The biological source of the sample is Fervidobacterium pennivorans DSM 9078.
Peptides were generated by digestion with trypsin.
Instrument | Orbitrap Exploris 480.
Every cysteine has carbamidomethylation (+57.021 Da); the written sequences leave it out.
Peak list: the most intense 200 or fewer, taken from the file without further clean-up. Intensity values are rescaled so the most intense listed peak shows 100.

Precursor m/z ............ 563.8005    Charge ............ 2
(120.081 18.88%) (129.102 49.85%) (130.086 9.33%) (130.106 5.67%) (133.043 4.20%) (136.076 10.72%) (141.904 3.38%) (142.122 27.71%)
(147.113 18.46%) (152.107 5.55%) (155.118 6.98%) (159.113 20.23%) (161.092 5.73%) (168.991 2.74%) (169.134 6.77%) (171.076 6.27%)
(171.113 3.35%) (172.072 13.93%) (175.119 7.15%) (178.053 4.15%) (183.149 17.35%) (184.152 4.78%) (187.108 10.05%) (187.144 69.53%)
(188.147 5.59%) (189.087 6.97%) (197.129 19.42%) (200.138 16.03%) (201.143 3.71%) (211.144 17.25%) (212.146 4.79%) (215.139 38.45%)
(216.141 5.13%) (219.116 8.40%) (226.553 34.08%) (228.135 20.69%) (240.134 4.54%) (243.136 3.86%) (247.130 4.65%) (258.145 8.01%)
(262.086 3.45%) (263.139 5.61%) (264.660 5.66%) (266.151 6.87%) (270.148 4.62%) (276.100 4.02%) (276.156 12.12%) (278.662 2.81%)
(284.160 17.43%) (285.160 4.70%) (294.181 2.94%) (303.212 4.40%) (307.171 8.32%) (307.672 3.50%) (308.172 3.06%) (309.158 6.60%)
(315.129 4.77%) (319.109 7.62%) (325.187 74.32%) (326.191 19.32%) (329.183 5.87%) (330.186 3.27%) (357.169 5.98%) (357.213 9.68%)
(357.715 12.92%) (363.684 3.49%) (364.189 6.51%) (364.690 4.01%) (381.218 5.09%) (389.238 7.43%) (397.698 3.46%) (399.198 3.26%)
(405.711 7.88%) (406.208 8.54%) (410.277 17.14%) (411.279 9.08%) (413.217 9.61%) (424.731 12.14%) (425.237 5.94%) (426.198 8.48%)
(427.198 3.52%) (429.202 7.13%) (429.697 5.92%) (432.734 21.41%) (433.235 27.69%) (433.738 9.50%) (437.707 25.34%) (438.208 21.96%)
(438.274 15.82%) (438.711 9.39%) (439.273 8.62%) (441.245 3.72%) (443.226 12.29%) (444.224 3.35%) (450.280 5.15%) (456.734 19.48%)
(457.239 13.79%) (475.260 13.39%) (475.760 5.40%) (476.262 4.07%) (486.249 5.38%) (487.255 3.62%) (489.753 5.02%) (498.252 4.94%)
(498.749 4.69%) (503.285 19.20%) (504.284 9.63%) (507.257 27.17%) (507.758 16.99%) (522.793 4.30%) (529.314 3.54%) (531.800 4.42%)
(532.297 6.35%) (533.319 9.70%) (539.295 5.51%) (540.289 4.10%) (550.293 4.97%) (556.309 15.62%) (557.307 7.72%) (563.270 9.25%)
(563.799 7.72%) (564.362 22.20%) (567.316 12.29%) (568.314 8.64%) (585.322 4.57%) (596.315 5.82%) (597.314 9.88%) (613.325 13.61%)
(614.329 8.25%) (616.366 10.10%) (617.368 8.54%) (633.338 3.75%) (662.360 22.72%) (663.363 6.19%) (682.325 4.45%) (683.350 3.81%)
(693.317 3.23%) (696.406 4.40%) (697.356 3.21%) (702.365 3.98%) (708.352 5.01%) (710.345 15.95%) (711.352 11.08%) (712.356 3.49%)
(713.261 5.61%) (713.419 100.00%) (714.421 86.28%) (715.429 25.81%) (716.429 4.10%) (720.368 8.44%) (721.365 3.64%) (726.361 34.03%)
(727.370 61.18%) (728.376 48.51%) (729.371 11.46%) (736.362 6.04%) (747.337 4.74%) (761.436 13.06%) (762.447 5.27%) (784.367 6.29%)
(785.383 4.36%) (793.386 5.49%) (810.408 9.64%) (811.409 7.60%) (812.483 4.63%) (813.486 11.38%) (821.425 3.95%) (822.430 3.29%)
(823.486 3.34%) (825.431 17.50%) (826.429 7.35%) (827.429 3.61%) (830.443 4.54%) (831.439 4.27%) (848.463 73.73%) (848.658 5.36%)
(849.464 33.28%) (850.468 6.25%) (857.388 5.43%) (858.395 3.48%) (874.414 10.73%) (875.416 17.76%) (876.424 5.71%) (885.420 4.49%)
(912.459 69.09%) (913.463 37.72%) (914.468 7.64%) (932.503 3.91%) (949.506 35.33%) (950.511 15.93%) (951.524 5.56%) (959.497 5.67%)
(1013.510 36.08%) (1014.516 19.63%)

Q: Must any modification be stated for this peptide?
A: Yes. To report: oxidation on M6.

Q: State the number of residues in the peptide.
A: 9 amino acid residues.

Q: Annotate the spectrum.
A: y1 +K at 147.113, y2 +R at 303.212, y3 +F at 450.280, y4 +M(ox) at 597.314, y5 +E at 726.361, y5 2+ at 363.684, y6 +V at 825.431, y6 2+ at 413.217, y7 +S at 912.459, y7 2+ at 456.734, y8 +T at 1013.510, y8 2+ at 507.257, b2 +IT at 215.139, y1-H2O at 129.102, y1-NH3 at 130.086, y4-CH4SO at 533.319, y5-CH4SO at 662.360, y5-H2O at 708.352, y6-CH4SO 2+ at 381.218, y7-CH4SO at 848.463, y7-CH4SO 2+ at 424.731, y8-CH4SO at 949.506, y8-CH4SO 2+ at 475.260, y8-H2O 2+ at 498.252, b2-H2O at 197.129, b3-H2O at 284.160, a2 at 187.144, prec-CH4SO 2+ at 531.800, prec 2+ at 563.799, immonium F at 120.081, y1-H2O 13C at 130.106, a2 13C at 188.147, b2 13C at 216.141, y7-CH4SO 2+ 13C at 425.237, y7 2+ 13C at 457.239, y8-CH4SO 2+ 13C at 475.760, y8-CH4SO 2+ 13C2 at 476.262, y8 2+ 13C at 507.758, y5-CH4SO 13C at 663.363, y6 13C at 826.429, y6 13C2 at 827.429, y7-CH4SO 13C at 849.464, y7-CH4SO 13C2 at 850.468, y7 13C at 913.463, y7 13C2 at 914.468, y8-CH4SO 13C at 950.511, y8 13C at 1014.516

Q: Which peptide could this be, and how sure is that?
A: ITSVEM(ox)FRK
Confidence in the match: confident

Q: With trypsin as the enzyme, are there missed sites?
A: 1, after R8.

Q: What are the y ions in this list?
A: y1, y2, y3, y4, y5, y6, y7 and y8.